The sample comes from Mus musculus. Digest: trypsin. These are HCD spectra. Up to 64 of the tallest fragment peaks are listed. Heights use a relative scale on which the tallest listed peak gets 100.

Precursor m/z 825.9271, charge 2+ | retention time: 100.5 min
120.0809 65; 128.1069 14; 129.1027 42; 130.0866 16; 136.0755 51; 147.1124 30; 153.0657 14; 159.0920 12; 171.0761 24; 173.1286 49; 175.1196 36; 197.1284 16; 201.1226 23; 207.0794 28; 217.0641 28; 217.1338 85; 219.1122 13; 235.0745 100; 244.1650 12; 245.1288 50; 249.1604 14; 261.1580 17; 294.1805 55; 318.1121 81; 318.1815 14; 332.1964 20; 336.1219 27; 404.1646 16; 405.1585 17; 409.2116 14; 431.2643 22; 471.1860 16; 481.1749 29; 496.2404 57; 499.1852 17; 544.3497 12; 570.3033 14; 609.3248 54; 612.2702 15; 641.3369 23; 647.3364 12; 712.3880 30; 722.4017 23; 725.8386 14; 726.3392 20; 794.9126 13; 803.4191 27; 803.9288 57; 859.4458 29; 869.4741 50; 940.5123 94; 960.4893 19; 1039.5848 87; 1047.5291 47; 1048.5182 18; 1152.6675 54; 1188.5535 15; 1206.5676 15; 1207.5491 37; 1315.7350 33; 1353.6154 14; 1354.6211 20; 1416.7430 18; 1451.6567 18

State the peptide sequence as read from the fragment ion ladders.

Precursor (2+) at m/z 825.9271: neutral mass 1649.840 Da.

y-ion series, C-terminus onward, starting at 19.018 (water plus a proton):
y1 147.1124: +128.0946 = K
y2 294.1805: +147.0681 = F
y3 409.2116: +115.0311 = D
y4 496.2404: +87.0288 = S
y5 609.3248: +113.0844 = L/I
y6 722.4017: +113.0769 = L/I
y7 869.4741: +147.0724 = F
y8 940.5123: +71.0382 = A
y9 1039.5848: +99.0725 = V
y10 1152.6675: +113.0827 = L/I
y11 1315.7350: +163.0675 = Y
Step from the last y ion to MH+: 335.11 = a gap of unknown composition

The b-ion series, read from the N-terminus, with a start of 1.007 (one proton):
b2 235.0745: +234.0672 = possibly M(+15.99) + S (order not shown)
b3 336.1219: +101.0474 = T
b4 499.1852: +163.0633 = Y
b5 612.2702: +113.0850 = L/I

Partial sequence: {234.0672}TYLVAFLLSDFK. Each L may be isoleucine.

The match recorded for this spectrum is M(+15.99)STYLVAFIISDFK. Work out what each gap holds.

M(+15.99)S weighs 234.067, for the gap of 234.0672.
Whole peptide: calculated 1649.837 Da, measured 1649.840.

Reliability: 0.99
Fragment annotation: immonium F 120.0809, y1-H2O 129.1027, y1-NH3 130.0866, immonium Y 136.0755, y1 147.1124, b2-CH4SO 171.0761, internal IS-CO 173.1286, internal IS 201.1226, a2 207.0794, b2-H2O 217.0641, internal AF 219.1122, b2 235.0745, internal FI 261.1580, y2 294.1805, b3-H2O 318.1121, internal VAF 318.1815, internal AFI 332.1964, b3 336.1219, y3 409.2116, internal LVAF 431.2643, b4-H2O 481.1749, y4 496.2404, b4 499.1852, y5 609.3248, b5 612.2702, b6-CH4SO 647.3364, y6 722.4017, y7 869.4741, y8 940.5123, y9 1039.5848, y10 1152.6675, y11 1315.7350